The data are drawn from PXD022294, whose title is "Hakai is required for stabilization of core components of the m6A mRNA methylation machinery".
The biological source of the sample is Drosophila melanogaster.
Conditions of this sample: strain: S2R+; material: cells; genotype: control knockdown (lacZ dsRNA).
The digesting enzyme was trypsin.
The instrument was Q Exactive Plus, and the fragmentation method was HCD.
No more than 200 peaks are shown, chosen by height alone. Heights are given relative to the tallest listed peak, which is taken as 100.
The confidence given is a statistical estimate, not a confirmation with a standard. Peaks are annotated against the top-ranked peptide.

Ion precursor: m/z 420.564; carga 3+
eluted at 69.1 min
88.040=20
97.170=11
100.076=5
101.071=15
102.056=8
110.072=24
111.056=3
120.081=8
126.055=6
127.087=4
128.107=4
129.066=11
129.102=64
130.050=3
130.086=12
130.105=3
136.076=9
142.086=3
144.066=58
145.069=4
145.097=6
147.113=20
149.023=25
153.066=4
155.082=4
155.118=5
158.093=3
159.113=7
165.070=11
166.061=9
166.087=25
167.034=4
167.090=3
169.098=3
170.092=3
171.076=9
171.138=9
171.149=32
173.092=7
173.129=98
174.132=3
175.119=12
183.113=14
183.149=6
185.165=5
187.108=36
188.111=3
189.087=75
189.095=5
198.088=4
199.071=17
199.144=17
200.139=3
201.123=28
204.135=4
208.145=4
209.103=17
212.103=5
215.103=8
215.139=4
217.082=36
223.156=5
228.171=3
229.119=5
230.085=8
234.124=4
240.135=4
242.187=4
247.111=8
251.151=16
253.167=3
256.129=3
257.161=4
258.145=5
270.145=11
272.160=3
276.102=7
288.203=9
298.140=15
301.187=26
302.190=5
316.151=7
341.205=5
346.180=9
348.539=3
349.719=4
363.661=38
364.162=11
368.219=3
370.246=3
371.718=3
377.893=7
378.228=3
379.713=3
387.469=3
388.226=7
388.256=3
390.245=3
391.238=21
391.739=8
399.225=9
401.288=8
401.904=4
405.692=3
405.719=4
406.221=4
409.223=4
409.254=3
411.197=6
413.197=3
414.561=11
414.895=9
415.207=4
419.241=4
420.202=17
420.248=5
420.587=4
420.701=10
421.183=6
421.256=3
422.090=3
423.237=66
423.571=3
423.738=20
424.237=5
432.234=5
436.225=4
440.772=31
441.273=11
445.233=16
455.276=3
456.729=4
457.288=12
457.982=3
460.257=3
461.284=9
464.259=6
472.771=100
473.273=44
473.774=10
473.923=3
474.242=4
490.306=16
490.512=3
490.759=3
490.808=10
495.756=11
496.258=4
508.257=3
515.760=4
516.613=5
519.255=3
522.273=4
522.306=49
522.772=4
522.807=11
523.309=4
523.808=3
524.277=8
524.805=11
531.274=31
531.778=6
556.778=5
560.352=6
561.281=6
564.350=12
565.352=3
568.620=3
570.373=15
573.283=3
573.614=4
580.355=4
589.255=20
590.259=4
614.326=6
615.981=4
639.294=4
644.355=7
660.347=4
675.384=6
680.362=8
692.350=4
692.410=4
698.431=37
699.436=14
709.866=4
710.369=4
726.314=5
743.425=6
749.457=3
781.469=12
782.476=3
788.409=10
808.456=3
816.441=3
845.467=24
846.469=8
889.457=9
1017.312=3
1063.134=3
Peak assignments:
147.11: y1
204.14: y2
301.19: y3
457.29: y4
570.37: y5
698.43: y6
349.72: y6^2
845.47: y7
423.24: y7^2
472.77: y8^2
522.31: y9^2
348.54: y9^3
217.08: b2
316.15: b3
129.10: y1-18
130.09: y1-17
187.11: y2-17
341.21: y6-17^2
781.47: y7-64
391.24: y7-64^2
440.77: y8-64^2
464.26: y8-17^2
490.31: y9-64^2
199.07: b2-18
298.14: b3-18
88.04: a1
189.09: a2
414.56: prec-18^3
346.18: internal VVM(ox)
474.24: internal VVM(ox)Q
101.07: imm Q
130.11: y1-18 13C
188.11: y2-17 13C
302.19: y3 13C
391.74: y7-64^2 13C
414.90: prec-18^3 13C
423.74: y7^2 13C
424.24: y7^2 13C2
441.27: y8-64^2 13C
473.27: y8^2 13C
473.77: y8^2 13C2
490.81: y9-64^2 13C
522.81: y9^2 13C
523.31: y9^2 13C2
523.81: y9^2 13C3
699.44: y6 13C
782.48: y7-64 13C
846.47: y7 13C
Match: DTVVM(ox)QLRPGK
How sure: firm
Formula: C53H94N16O17S
Theoretical neutral mass: 1258.6704 Da
Explained intensity: 44%
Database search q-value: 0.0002
Protein match: Coatomer subunit alpha (alphaCOP, O77285)
Protein positions: 354-364
Taxon: Drosophila melanogaster
Order not fixed by the main ion series: D1-T2